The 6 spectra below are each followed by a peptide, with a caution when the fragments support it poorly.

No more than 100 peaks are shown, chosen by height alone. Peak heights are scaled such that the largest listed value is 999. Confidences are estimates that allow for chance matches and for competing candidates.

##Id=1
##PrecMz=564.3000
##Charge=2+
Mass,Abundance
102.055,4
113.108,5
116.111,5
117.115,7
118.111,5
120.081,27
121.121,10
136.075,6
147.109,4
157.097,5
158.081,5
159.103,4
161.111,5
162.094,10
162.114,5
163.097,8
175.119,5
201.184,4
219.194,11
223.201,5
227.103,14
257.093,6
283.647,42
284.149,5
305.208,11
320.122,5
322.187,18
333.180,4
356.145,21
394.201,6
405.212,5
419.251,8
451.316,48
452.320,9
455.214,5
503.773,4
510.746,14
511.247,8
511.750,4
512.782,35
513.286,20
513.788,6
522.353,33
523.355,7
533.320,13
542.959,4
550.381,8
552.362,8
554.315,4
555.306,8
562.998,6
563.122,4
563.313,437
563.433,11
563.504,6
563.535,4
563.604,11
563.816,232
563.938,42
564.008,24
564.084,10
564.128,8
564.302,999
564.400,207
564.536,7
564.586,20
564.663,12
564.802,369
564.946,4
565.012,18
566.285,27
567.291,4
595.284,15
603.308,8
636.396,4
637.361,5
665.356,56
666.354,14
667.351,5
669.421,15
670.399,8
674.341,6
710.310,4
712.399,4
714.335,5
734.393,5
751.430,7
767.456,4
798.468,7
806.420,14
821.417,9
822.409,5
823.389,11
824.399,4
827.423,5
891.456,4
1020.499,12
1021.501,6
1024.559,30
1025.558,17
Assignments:
175.119 y1
322.187 y2
595.284 y5
710.310 y6
533.320 b2
806.420 b5
564.302 precursor++
102.055 immonium E
113.108 reporter
116.111 reporter
117.115 reporter
118.111 reporter
121.121 reporter
Rank 1: (itraq8)-LDSGEFR (0.35)
Precursor neutral mass: 1126.585 Da

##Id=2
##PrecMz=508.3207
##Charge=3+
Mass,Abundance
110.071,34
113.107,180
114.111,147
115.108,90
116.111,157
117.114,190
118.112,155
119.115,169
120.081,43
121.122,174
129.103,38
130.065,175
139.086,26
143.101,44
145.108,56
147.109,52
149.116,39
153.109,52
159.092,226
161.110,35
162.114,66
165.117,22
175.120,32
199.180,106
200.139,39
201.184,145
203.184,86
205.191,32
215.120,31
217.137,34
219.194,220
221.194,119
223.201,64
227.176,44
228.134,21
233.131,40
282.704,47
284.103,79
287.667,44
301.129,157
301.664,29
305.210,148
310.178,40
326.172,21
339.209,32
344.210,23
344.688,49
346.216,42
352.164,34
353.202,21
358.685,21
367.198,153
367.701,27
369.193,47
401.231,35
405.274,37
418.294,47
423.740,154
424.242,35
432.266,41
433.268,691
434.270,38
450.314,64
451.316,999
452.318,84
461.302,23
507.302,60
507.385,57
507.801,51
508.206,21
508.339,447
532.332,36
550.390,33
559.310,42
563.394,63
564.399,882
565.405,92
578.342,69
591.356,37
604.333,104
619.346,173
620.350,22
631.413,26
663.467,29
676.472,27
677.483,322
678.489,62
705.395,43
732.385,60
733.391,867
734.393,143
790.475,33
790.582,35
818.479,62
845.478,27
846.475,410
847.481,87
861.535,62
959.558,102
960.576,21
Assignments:
451.316 y1
564.399 y2
282.704 y2++
677.483 y3
433.268 b1
619.346 b2
733.391 b3
846.475 b4
959.558 b5
405.274 a1
591.356 a2
705.395 a3
818.479 a4
199.180 int(IL-CO)
200.139 int(NI-CO)
227.176 int(IL)
228.134 int(NI)
301.129 int(WN)
159.092 immonium W
305.210 cleaved tag
113.107 reporter
114.111 reporter
115.108 reporter
116.111 reporter
117.114 reporter
118.112 reporter
119.115 reporter
121.122 reporter
434.270 b1 13C
452.318 y1 13C
565.405 y2 13C
620.350 b2 13C
678.489 y3 13C
734.393 b3 13C
847.481 b4 13C
Rank 1: (itraq8)-QWNILLK(itraq8) (0.90)
Formula: C58[13C]14H119N17[15N]2O16
Calculated mass: 1521.9493 Da
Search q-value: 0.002
Precursor neutral mass: 1521.940 Da
Order not shown by the fragments: none

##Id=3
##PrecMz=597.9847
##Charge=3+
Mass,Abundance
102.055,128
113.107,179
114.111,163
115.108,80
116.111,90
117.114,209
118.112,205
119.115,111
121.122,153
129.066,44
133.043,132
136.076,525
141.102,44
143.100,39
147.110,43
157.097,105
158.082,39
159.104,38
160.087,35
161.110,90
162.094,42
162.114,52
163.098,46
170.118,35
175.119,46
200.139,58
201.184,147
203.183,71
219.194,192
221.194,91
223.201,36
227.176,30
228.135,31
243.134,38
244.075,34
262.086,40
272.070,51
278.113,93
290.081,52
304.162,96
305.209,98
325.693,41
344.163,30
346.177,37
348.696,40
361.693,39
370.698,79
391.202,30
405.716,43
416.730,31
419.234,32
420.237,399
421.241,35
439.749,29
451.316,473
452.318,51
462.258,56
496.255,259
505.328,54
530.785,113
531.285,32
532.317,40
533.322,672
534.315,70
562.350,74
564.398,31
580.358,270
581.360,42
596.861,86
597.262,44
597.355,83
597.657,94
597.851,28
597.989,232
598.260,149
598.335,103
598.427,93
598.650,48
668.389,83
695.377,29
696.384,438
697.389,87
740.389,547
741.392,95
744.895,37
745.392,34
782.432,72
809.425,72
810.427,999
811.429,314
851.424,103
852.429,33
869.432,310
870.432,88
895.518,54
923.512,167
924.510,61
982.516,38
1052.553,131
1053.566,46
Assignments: no ion series assigned
Rank 1: unknown
Precursor neutral mass: 1790.932 Da

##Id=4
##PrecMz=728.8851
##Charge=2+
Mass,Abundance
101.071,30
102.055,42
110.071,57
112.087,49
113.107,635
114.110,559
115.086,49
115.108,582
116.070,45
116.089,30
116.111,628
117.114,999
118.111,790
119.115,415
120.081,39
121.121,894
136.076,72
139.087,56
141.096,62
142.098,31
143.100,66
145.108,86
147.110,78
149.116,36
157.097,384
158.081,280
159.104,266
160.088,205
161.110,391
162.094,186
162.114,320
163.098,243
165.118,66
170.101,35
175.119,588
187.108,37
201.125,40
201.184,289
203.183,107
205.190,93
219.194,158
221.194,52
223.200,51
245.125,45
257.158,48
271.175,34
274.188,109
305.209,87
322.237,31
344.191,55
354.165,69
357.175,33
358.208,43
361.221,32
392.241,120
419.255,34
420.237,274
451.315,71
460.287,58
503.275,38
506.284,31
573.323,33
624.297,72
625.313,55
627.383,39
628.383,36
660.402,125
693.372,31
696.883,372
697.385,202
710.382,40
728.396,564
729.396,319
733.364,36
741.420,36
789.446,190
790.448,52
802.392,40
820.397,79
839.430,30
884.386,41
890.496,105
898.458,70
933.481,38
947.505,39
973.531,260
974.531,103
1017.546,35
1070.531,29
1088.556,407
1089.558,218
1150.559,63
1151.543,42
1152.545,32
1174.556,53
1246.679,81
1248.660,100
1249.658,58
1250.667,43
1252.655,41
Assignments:
175.119 y1
274.188 y2
361.221 y3
460.287 y4
660.402 y6
789.446 y7
890.496 y8
420.237 b1
884.386 b5
257.158 y2-NH3
344.191 y3-NH3
973.531 y9-CH4SO
503.275 b2-CH4SO
733.364 b4-CH4SO
820.397 b5-CH4SO
933.481 b6-CH4SO
392.241 a1
696.883 precursor-CH4SO++
102.055 immonium E
112.087 immonium R-NH3
113.107 reporter
114.110 reporter
115.108 reporter
116.111 reporter
117.114 reporter
118.111 reporter
119.115 reporter
121.121 reporter
697.385 precursor-CH4SO++ 13C
790.448 y7 13C
974.531 y9-CH4SO 13C
Rank 1: (itraq8)-DM(ox)TESIVSVR (0.98)
Formula: C53[13C]7H105N16[15N]O22S
Calculated mass: 1455.7546 Da
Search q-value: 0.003
Precursor neutral mass: 1455.756 Da
Order not shown by the fragments: none

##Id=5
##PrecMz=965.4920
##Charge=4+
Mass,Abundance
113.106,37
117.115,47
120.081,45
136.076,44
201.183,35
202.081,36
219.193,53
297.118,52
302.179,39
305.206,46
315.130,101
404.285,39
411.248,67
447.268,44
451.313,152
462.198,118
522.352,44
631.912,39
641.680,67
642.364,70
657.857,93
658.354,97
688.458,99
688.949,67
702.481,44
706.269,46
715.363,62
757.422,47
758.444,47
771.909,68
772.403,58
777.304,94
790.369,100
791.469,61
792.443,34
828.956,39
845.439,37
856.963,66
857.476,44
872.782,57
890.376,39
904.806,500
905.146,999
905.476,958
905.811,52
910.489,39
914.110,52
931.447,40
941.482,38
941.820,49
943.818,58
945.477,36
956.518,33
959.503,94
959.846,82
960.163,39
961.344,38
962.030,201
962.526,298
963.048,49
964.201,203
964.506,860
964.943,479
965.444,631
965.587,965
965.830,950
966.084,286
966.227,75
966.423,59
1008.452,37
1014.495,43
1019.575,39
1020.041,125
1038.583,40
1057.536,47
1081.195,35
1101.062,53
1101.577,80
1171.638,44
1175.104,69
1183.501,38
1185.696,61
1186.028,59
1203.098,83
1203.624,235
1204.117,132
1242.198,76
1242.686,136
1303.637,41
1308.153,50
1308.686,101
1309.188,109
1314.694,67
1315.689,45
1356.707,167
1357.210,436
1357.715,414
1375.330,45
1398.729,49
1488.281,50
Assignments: no ion series assigned
Rank 1: unknown
Precursor neutral mass: 3857.939 Da

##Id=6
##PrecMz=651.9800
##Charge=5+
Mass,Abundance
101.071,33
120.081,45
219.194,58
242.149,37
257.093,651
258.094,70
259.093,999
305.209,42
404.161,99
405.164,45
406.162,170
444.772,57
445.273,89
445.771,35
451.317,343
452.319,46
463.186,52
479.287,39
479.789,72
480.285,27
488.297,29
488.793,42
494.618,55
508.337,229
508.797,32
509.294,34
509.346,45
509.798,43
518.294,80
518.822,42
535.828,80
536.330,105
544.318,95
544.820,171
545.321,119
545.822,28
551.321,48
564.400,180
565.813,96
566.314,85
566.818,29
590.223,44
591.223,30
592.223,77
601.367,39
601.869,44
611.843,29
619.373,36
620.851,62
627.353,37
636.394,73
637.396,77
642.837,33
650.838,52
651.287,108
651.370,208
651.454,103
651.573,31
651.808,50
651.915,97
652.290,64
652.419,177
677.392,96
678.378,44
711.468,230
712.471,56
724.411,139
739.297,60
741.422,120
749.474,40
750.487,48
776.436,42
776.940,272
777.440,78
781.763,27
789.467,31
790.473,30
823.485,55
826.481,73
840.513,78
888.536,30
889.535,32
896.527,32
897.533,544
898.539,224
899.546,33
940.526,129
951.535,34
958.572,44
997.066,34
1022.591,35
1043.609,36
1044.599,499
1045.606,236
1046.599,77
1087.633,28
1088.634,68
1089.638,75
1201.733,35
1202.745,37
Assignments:
451.317 y1
508.337 y2
724.411 y4
823.485 y5
951.535 y6
620.851 b6++
677.392 b7++
741.422 b8++
776.940 b9++
826.481 b10++
940.526 b12++
997.066 b13++
619.373 y3-H2O
611.843 b6-H2O++
1044.599 b14-H2O++
101.071 immonium Q
305.209 cleaved tag
452.319 y1 13C
777.440 b9++ 13C
Rank 1: (itraq8)-K(itraq8)ESEGTLQAVLDILQAQVSEGK(itraq8) (0.99)
Formula: C121[13C]21H243N36[15N]3O46
Calculated mass: 3254.8490 Da
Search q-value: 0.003
Precursor neutral mass: 3254.864 Da
Order not shown by the fragments: K1-T6, L11-D12, L14-A16, S19-E20

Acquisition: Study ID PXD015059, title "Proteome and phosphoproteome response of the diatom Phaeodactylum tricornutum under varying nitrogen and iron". Source species: Phaeodactylum tricornutum. The diatom Phaeodactylum tricornutum was grown under varying iron levels over a diel cycle, or under short-term nitrogen changes with different nitrogen sources. The proteome and phosphoproteome were profiled with iTRAQ labelling to find phosphorylation changes tied to nutrient status. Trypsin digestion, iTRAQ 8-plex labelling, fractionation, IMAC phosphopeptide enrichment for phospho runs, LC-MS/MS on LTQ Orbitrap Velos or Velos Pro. Protein digestion was performed with trypsin. The data come from LTQ Orbitrap Velos.